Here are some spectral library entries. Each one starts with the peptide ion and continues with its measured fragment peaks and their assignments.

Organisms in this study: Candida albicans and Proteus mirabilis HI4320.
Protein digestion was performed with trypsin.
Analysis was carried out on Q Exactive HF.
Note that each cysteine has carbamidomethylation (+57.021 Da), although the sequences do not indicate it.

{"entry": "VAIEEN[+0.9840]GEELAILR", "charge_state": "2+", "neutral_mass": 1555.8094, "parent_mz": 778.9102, "ms2": {"120.0809": 53, "129.1022": 21, "130.0651": 20, "130.0860": 14, "136.0652": 10, "136.0754": 71, "143.1176": [47, "a2"], "147.1129": 15, "157.1338": [38, "int. AI-CO"], "159.0915": 16, "167.0813": 13, "171.1125": [100, "b2"], "173.0918": 15, "175.1184": [78, "y1"], "185.1283": [30, "int. AI"], "187.0704": [18, "int. GE"], "197.1275": 16, "201.0869": 14, "201.1215": 11, "213.0873": 11, "215.1398": [48, "int. IE-CO"], "216.1388": 11, "229.1177": 12, "233.1283": 18, "235.1434": 13, "239.1758": 11, "241.0814": [14, "int. EE-H2O"], "242.1495": 13, "243.1340": [57, "int. IE"], "259.0938": [17, "int. EE"], "272.1713": 20, "284.1947": [16, "b3"], "288.2019": [20, "y2"], "302.0976": [14, "int. EN[+0.9840]G"], "302.8236": 41, "307.1465": 17, "314.1709": [22, "int. AIE"], "323.1721": 10, "378.1815": 11, "396.1272": 10, "401.2860": [12, "y3"], "407.2320": 18, "408.2303": 12, "429.2007": 11, "431.1393": [11, "int. EEN[+0.9840]G"], "449.2171": 17, "472.3242": [43, "y4"], "542.1662": 15, "548.2849": 13, "585.4054": [43, "y5"], "714.4477": [36, "y6"], "843.4893": [18, "y7"], "844.4699": 9, "900.5128": [95, "y8"], "998.5256": 11, "1009.4667": 10, "1015.5464": [96, "y9"], "1126.5654": [13, "y10-H2O"], "1127.5652": [15, "y10-NH3"], "1134.6152": 10, "1144.5835": [85, "y10"], "1146.5612": 13, "1255.6221": [13, "y11-H2O"], "1273.6238": [42, "y11"]}}
Assignment confidence: very strong

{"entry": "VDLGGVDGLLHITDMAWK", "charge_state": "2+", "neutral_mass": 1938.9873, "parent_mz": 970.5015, "ms2": {"120.0812": 35, "124.4013": 12, "129.1022": [54, "y1-H2O"], "130.0863": [48, "y1-NH3"], "132.0810": 17, "136.0755": 17, "143.0824": 16, "147.1128": [43, "y1"], "159.0915": [100, "imm. W"], "169.0966": 14, "169.1319": 16, "171.1127": [19, "int. LG"], "175.1186": 15, "185.5764": 13, "187.0865": 12, "187.1072": [22, "a2"], "197.1286": 16, "201.1235": [15, "int. DL-CO"], "215.1019": [44, "b2"], "218.1516": 17, "229.1185": [16, "int. DL"], "251.1500": [32, "int. LH"], "261.1282": 15, "296.1972": 15, "299.2104": 22, "316.1672": [17, "y2-NH3"], "329.1450": [37, "int. GGVD"], "333.1921": [70, "y2"], "343.1610": [26, "int. DLGG"], "364.2299": 21, "366.7080": 13, "385.2061": [15, "b4"], "397.2068": 18, "404.2302": [27, "y3"], "414.2320": [29, "a5"], "442.2292": [38, "b5"], "492.6071": 18, "496.2802": 13, "517.3057": 16, "535.2661": [24, "y4"], "536.2827": 21, "669.2971": 14, "750.4068": 15, "751.3491": [29, "y6"], "812.4803": 30, "864.4283": [31, "y7"], "1001.4849": [26, "y8"], "1114.5597": [17, "y9"]}}
Assignment confidence: very strong

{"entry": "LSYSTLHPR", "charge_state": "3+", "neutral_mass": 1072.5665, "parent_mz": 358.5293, "ms2": {"120.0811": 40, "129.1027": 13, "130.0864": 7, "130.0967": 4, "136.0758": [72, "imm. Y"], "136.0870": 4, "141.0661": 35, "143.1181": 5, "147.1133": 9, "155.1179": 4, "156.0777": 4, "157.1089": [4, "y1-H2O"], "157.1339": 7, "158.0925": [15, "y1-NH3"], "159.0769": 11, "160.0768": 8, "169.1336": 13, "173.1284": [14, "a2"], "175.1191": [87, "y1"], "178.0867": 9, "183.1136": [6, "b2-H2O"], "185.1651": 6, "187.0722": 6, "187.1455": 4, "195.0876": 7, "199.1803": 30, "201.1046": 5, "201.1236": [36, "b2"], "207.0881": 4, "215.1395": 11, "217.1375": 10, "217.6563": 6, "223.1079": 44, "225.0995": 5, "227.1756": 6, "229.1196": 8, "235.1198": 6, "235.1440": 6, "243.1342": 6, "253.0925": 4, "255.1446": [5, "y2-NH3"], "260.1960": 5, "272.1714": [25, "y2"], "277.1408": 4, "294.1678": 6, "295.1507": 5, "311.1798": 4, "312.1370": 5, "312.1777": 100, "312.2169": 6, "341.1942": 4, "391.1954": 4, "409.2304": [9, "y3"], "427.2026": 4, "439.2323": [6, "int. STLH"], "522.3151": [8, "y4"], "528.2535": 20, "585.2758": 14, "623.3650": [10, "y5"], "659.2913": 22, "693.3752": [4, "y6-NH3"], "698.3506": 4, "710.3934": [24, "y6"], "772.3787": 6}}
Assignment confidence: very strong